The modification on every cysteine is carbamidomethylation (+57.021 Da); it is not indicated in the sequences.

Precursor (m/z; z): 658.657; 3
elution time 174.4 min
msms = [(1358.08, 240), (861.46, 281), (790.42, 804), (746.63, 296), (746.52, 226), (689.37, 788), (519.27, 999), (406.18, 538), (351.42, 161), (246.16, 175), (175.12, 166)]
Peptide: VGLTNYAACYATGLLCAR (strong)
Monoisotopic mass: 1972.9499 Da; Matched intensity: 63%; Residues the ladder does not order: V1-Y10, A11-T12, G13-L14
Peaks accounted for: y1 175.12, y2 246.16, y3 406.18, y4 519.27, y6 689.37, y8 861.46

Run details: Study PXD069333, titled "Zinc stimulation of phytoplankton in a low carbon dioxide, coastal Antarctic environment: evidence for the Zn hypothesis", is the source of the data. Experimental condition: organism: marine phytoplankton community (marine metagenome); material: seawater particulate biomass on GFF filter; setting: coastal Antarctic surface ocean, shipboard incubation. Enzymatic digestion was performed using trypsin. Instrument used: Orbitrap Fusion.